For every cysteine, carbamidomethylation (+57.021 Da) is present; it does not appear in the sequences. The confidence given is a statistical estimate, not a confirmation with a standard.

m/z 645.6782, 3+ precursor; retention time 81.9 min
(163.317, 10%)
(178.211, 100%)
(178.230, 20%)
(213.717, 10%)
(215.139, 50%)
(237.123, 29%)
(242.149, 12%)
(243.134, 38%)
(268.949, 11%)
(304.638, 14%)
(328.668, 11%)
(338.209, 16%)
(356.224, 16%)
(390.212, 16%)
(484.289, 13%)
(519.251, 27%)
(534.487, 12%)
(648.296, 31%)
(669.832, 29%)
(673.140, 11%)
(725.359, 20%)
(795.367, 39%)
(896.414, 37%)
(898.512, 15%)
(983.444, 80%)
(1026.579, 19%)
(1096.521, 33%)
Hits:
#1 ELLLQK(gg)LSTFEETNR (prob. 99%)
Molecular formula: C84H139N23O29
Calculated monoisotopic mass: 1934.0109 Da
Mass error: +1.0 ppm
Matched intensity: 64%
Cleavages seen: 10 of 14
Protein: Outer dense fiber protein 2 (ODF2, Q5BJF6)
Precursor neutral mass: 1934.013 Da
Residues whose order the peaks leave open: E1-L2, L4-Q5, T13-R15
Interpreted peaks:
y8 983.444
a2 215.139
y6 795.367
b2 243.134
y7 896.414
y9 1096.521
y5 648.296
y10^2 669.832
y4 519.251
y11-NH3^2 725.359
y3 390.212
b3-H2O 338.209
b3 356.224
int(LQK(gg)) 484.289
int(LQ) 242.149

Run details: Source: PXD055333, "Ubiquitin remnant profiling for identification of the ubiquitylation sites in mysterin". The sample is from Homo sapiens. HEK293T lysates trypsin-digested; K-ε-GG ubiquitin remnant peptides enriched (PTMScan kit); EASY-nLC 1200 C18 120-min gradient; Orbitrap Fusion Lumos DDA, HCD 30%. Proteolysis: trypsin. Which instrument and fragmentation? Orbitrap Fusion Lumos and HCD.